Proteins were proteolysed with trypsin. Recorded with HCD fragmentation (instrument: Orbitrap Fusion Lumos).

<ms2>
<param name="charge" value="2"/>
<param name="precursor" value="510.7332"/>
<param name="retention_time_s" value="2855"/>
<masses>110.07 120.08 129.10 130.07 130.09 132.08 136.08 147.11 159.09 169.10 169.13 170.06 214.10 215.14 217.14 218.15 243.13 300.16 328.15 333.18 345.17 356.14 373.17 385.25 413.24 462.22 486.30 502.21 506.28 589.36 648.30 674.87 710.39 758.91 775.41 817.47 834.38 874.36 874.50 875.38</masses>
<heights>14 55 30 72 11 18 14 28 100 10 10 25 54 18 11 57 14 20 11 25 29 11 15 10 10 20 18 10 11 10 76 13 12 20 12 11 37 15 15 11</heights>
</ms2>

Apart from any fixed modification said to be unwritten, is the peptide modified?
No modification to report.

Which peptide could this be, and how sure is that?
* WWWEDAK - 99%

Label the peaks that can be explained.
129.10: y1-H2O, 130.09: y1-NH3, 147.11: y1, 159.09: imm. W, 218.15: y2, 333.18: y3, 345.17: a2, 373.17: b2, 462.22: y4, 502.21: int(WWE), 648.30: y5, 834.38: y6